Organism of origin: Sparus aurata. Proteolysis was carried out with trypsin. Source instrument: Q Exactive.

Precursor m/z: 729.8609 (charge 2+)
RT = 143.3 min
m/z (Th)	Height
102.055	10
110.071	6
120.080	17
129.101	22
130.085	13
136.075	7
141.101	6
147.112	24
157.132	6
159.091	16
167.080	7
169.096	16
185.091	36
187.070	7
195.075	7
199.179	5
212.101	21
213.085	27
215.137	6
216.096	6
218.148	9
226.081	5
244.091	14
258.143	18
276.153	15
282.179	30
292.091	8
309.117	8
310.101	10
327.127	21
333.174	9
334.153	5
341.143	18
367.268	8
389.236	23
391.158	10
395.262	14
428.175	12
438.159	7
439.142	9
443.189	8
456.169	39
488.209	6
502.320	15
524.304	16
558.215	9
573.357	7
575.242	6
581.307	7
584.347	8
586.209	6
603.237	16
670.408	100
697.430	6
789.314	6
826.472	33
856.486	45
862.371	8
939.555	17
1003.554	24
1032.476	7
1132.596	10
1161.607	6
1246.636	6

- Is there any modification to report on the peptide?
  No modifications to list.

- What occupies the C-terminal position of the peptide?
  Lysine [K].

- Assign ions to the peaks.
  147.112	y1+ +K
276.153	y2+ +E
389.236	y3+ +L
502.320	y4+ +L
573.357	y5+ +A
670.408	y6+ +P
856.486	y7+ +W
1003.554	y8+ +F
1132.596	y9+ +E
1246.636	y10+ +N
213.085	b2+ +DP
327.127	b3+ +N
456.169	b4+ +E
603.237	b5+ +F
789.314	b6+ +W
129.101	y1-H2O+
130.085	y1-NH3+
258.143	y2-H2O+
195.075	b2-H2O+
309.117	b3-H2O+
310.101	b3-NH3+
438.159	b4-H2O+
439.142	b4-NH3+
586.209	b5-NH3+
185.091	a2+
428.175	a4+
575.242	a5+
141.101	internal PA-CO
169.096	internal PA
212.101	internal PN
216.096	internal NE-CO
226.081	internal NE-H2O
244.091	internal NE
282.179	internal PAL
334.153	internal FW
341.143	internal PNE
391.158	internal NEF
395.262	internal PALL
488.209	internal PNEF
524.304	internal PALLE
102.055	imm(E)
120.080	imm(F)
159.091	imm(W)

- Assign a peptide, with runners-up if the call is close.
  DPNEFWPALLEK (90%)
Likely also present: RILNSLELLTGLDEDAVDAK, 3+, precursor 729.06. Ions: y2+ 218.148, y3+ 333.174, b5+ 584.347, b6+ 697.430, b7+ 826.472, y8+ 862.371, b8+ 939.555, y10+ 1032.476